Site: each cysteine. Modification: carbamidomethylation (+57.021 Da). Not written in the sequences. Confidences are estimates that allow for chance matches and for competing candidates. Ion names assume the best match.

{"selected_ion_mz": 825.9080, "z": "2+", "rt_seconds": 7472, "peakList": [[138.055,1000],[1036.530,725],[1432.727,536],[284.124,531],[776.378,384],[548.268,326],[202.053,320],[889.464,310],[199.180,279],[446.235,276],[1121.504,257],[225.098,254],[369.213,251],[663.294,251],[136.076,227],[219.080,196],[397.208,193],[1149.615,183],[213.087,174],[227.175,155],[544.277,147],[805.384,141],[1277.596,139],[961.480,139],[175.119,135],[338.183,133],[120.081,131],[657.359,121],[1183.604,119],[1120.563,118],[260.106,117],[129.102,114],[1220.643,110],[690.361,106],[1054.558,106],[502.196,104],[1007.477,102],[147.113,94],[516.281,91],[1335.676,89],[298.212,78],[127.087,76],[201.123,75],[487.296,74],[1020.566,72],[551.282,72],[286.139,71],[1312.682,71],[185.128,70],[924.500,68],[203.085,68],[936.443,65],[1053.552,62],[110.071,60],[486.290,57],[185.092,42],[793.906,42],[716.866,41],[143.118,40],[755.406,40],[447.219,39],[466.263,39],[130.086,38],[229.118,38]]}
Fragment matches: 1036.530 = y9; 1432.727 = y13; 284.124 = int(PDA); 776.378 = y7; 548.268 = y5; 889.464 = y8; 663.294 = y6; 219.080 = b2; 397.208 = int(PDAI); 1149.615 = y10; 544.277 = int(PDAIF); 120.081 = imm F; 657.359 = int(PDAIFI); 129.102 = y1-H2O; 1220.643 = y11; 502.196 = b5; 147.113 = y1; 1335.676 = y12; 551.282 = b6-CH4SO; 793.906 = parent-CH4SO^2; 716.866 = y13^2; 447.219 = y4; 130.086 = y1-NH3
Best candidate: AM[Oxidation]PDAIFIIDTGNEK
How sure: near certain
Formula: C72H115N17O25S; Calculated mass: 1649.7971 Da; Cleavages seen: 11 of 14

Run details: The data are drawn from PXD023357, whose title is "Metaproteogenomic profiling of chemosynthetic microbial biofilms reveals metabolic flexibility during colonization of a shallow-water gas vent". Sample details: organism: microbial mat metagenome (Epsilon- and Gammaproteobacteria); material: filamentous microbial biofilm; setting: shallow-water marine gas vent, about 3 m depth; extract: total protein, Laemmli buffer and urea, in-gel trypsin digest; method: label-free nanoLC-MS/MS, C18, Q Exactive HF, data-dependent acquisition. Digestion was done with trypsin.